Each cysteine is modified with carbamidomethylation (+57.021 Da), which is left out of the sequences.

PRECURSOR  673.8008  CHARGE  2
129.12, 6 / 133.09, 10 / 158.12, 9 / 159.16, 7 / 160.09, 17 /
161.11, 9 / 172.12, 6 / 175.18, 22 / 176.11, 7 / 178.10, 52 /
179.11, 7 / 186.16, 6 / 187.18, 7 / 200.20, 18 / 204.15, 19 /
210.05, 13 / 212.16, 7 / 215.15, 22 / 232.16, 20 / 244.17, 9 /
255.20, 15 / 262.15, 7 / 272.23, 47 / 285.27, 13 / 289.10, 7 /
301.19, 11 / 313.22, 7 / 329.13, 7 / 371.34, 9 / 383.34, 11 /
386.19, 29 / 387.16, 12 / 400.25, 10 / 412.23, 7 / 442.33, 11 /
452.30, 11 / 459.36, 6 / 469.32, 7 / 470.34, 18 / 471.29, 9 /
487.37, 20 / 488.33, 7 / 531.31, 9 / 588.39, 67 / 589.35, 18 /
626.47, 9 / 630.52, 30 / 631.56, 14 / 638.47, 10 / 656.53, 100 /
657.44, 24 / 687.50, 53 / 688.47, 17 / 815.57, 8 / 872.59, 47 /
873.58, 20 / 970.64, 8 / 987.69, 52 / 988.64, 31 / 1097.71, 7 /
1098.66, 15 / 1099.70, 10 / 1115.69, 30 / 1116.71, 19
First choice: ACQDGQVGCVPR
Match confidence: 99%
PTMs: only the fixed ones; Formula: C52H87N19O19S2; Mass error: +0.3 ppm; Share of listed intensity explained: 46%; Bonds covered: 11 of 11; Neutral mass: 1345.587 Da; Stretches of unproven order: none
Fragment matches:
175.18  y1
272.23  y2
371.34  y3
531.31  y4
588.39  y5
687.50  y6
815.57  y7
872.59  y8
987.69  y9
1115.69  y10
638.47  y11^2
232.16  b2
158.12  y1-NH3
255.20  y2-NH3
970.64  y9-NH3
1097.71  y10-H2O
204.15  a2
589.35  y5 isotope
688.47  y6 isotope
873.58  y8 isotope
988.64  y9 isotope
1116.71  y10 isotope

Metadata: The proteins had been digested by trypsin. The technique used to fragment the peptides was HCD. MS2 resolution: low (0.5 m/z tolerance).